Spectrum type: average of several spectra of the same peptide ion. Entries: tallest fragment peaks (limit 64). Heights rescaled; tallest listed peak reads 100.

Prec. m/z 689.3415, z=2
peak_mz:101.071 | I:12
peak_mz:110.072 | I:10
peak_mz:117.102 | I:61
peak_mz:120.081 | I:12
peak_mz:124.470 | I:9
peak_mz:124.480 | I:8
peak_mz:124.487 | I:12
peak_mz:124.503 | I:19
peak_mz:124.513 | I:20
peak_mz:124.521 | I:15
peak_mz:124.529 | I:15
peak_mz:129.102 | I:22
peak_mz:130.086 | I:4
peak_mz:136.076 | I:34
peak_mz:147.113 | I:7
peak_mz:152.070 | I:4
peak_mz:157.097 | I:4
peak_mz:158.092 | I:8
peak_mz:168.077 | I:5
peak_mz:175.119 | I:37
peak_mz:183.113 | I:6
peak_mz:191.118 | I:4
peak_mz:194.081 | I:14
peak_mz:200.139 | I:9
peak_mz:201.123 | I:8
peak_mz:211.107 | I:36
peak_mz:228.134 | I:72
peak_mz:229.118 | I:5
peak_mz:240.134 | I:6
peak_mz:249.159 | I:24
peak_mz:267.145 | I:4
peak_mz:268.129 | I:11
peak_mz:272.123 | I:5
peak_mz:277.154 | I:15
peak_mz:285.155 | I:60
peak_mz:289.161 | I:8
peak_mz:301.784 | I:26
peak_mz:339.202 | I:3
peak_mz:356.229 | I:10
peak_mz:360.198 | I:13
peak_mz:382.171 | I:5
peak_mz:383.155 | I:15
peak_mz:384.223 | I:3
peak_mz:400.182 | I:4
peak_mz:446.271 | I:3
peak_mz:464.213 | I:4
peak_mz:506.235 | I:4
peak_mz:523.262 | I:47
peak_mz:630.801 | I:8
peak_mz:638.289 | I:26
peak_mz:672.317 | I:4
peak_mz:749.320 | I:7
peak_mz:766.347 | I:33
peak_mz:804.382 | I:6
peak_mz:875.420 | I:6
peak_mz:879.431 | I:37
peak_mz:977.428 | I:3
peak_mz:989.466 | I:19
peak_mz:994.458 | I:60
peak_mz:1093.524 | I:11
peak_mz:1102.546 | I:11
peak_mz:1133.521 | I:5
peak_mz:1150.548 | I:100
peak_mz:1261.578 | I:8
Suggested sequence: VQGVDLQDYANR
P(correct): 99%
Not ruled out: none in contention
Chemical formula: C58H92N18O21
Theoretical neutral mass: 1376.6684 Da
Source protein: Uncharacterized oxidoreductase YdfI (ydfI, P77260)
Position in protein: 338-349
Species: Escherichia coli
Stretches of unproven order: V1-Q2
Matched peaks:
peak_mz:101.071 | I:12 | ion:imm. Q
peak_mz:110.072 | I:10 | ion:unknown
peak_mz:117.102 | I:61 | ion:unknown
peak_mz:120.081 | I:12 | ion:unknown
peak_mz:124.470 | I:9 | ion:unknown
peak_mz:124.480 | I:8 | ion:unknown
peak_mz:124.487 | I:12 | ion:unknown
peak_mz:124.503 | I:19 | ion:unknown
peak_mz:124.513 | I:20 | ion:unknown
peak_mz:124.521 | I:15 | ion:unknown
peak_mz:124.529 | I:15 | ion:unknown
peak_mz:129.102 | I:22 | ion:internal-GV-CO
peak_mz:130.086 | I:4 | ion:unknown
peak_mz:136.076 | I:34 | ion:imm. Y
peak_mz:147.113 | I:7 | ion:unknown
peak_mz:152.070 | I:4 | ion:unknown
peak_mz:157.097 | I:4 | ion:internal-GV
peak_mz:158.092 | I:8 | ion:y1-NH3
peak_mz:168.077 | I:5 | ion:unknown
peak_mz:175.119 | I:37 | ion:y1
peak_mz:183.113 | I:6 | ion:unknown
peak_mz:191.118 | I:4 | ion:unknown
peak_mz:194.081 | I:14 | ion:unknown
peak_mz:200.139 | I:9 | ion:a2
peak_mz:201.123 | I:8 | ion:internal-DL-CO
peak_mz:211.107 | I:36 | ion:b2-NH3
peak_mz:228.134 | I:72 | ion:b2
peak_mz:229.118 | I:5 | ion:internal-DL
peak_mz:240.134 | I:6 | ion:unknown
peak_mz:249.159 | I:24 | ion:unknown
peak_mz:267.145 | I:4 | ion:b3-H2O
peak_mz:268.129 | I:11 | ion:b3-NH3
peak_mz:272.123 | I:5 | ion:internal-GVD
peak_mz:277.154 | I:15 | ion:unknown
peak_mz:285.155 | I:60 | ion:b3
peak_mz:289.161 | I:8 | ion:y2
peak_mz:301.784 | I:26 | ion:unknown
peak_mz:339.202 | I:3 | ion:unknown
peak_mz:356.229 | I:10 | ion:a4
peak_mz:360.198 | I:13 | ion:y3
peak_mz:382.171 | I:5 | ion:unknown
peak_mz:383.155 | I:15 | ion:unknown
peak_mz:384.223 | I:3 | ion:b4
peak_mz:400.182 | I:4 | ion:internal-QGVD
peak_mz:446.271 | I:3 | ion:unknown
peak_mz:464.213 | I:4 | ion:unknown
peak_mz:506.235 | I:4 | ion:y4-NH3
peak_mz:523.262 | I:47 | ion:y4
peak_mz:630.801 | I:8 | ion:y11-H2O 2+
peak_mz:638.289 | I:26 | ion:y5
peak_mz:672.317 | I:4 | ion:unknown
peak_mz:749.320 | I:7 | ion:y6-NH3
peak_mz:766.347 | I:33 | ion:y6
peak_mz:804.382 | I:6 | ion:unknown
peak_mz:875.420 | I:6 | ion:unknown
peak_mz:879.431 | I:37 | ion:y7
peak_mz:977.428 | I:3 | ion:y8-NH3
peak_mz:989.466 | I:19 | ion:unknown
peak_mz:994.458 | I:60 | ion:y8
peak_mz:1093.524 | I:11 | ion:y9
peak_mz:1102.546 | I:11 | ion:unknown
peak_mz:1133.521 | I:5 | ion:y10-NH3
peak_mz:1150.548 | I:100 | ion:y10
peak_mz:1261.578 | I:8 | ion:y11-NH3

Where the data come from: Sampled organism(s): Escherichia coli. The peptide ions were fragmented by HCD.